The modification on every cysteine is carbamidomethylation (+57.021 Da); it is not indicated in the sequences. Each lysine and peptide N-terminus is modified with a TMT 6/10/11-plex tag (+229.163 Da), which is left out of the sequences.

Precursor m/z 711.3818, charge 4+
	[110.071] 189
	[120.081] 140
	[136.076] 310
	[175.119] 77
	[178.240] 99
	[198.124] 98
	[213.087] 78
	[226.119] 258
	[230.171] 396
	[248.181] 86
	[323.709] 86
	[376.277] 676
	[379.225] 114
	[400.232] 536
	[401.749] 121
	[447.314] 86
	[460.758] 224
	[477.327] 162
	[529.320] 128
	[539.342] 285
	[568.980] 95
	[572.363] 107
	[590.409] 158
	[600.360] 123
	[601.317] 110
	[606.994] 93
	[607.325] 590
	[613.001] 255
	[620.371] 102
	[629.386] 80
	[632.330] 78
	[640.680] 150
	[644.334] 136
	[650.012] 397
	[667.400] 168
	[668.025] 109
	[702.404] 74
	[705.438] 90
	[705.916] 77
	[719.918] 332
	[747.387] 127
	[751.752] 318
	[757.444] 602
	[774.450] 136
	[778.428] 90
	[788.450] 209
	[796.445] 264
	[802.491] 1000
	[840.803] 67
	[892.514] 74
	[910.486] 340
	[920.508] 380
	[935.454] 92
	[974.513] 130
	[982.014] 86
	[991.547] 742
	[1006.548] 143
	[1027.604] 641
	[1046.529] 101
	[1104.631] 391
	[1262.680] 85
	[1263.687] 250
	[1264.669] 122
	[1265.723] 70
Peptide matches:
* LADALQELRAQHEDQVEQYK (99%)
PTMs: only the fixed ones | Chemical formula: C118[13C]8H202N32[15N]2O40 | Intensity explained: 36% | Bonds covered: 12 of 19 | Organism: Felis catus | Residues the ladder does not order: L1-D3, L5-R9, A10-Q11
Explained peaks: 376.277 [y1] | 539.342 [y2] | 667.400 [y3] | 796.445 [y4] | 529.320 [b3] | 600.360 [b4] | 620.371 [b9^2] | 719.918 [b11^2] | 788.450 [b12^2] | 568.980 [b13^3] | 910.486 [b14^2] | 607.325 [b14^3] | 974.513 [b15^2] | 650.012 [b15^3] | 778.428 [y4-H2O] | 1006.548 [y6-NH3] | 572.363 [a4] | 110.071 [imm(H)] | 136.076 [imm(Y)] | 230.171 [cleaved tag]

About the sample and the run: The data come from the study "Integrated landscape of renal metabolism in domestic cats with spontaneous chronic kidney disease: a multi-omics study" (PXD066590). Species: Felis catus. Sample details: material: kidney medulla. The proteins were cleaved with trypsin. Note that the instrument was Orbitrap Fusion Lumos.